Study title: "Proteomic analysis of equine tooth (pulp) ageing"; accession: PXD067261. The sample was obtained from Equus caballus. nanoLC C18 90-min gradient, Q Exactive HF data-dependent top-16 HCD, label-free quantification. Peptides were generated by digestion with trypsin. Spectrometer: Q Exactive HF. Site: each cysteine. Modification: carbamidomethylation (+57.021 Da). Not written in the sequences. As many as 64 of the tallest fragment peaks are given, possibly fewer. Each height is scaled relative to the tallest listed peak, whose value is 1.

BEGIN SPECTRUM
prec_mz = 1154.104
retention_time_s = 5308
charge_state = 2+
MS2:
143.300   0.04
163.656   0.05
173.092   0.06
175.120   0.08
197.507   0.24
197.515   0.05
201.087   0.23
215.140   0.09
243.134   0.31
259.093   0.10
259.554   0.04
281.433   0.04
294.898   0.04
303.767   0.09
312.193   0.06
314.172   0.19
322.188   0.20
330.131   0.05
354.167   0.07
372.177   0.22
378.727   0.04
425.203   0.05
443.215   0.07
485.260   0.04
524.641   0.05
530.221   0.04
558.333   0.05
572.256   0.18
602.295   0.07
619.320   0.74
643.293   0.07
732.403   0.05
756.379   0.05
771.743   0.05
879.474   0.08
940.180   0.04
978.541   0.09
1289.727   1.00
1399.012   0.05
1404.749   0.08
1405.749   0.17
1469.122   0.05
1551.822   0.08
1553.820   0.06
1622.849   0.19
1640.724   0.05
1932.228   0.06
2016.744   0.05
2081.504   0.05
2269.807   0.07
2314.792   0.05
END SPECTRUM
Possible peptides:
1. AELEEIAFDPTLVFIPAEFR (0.99)
Modifications: none | Calculated monoisotopic mass: 2306.1835 Da | Intensity explained: 74% | Source protein: Collagen alpha-3(VI) chain (COL6A3, A0A5F5PTP6) | Residues: 696-715 | Protein's organism: Equus caballus | Neutral mass: 2306.193 Da
Annotated peaks:
173.092: a2
175.120: y1
201.087: b2
215.140: int TL
243.134: int EL
259.093: int EE
312.193: int PTL
314.172: b3
322.188: y2
354.167: int ELE-18
372.177: int ELE
425.203: b4-18
443.215: b4
485.260: int LEEI
558.333: int PTLVF
572.256: b5
602.295: y5-17
619.320: y5
732.403: y6
756.379: b7
879.474: y7
978.541: y8
1289.727: y11
1404.749: y12
1551.822: y13
1622.849: y14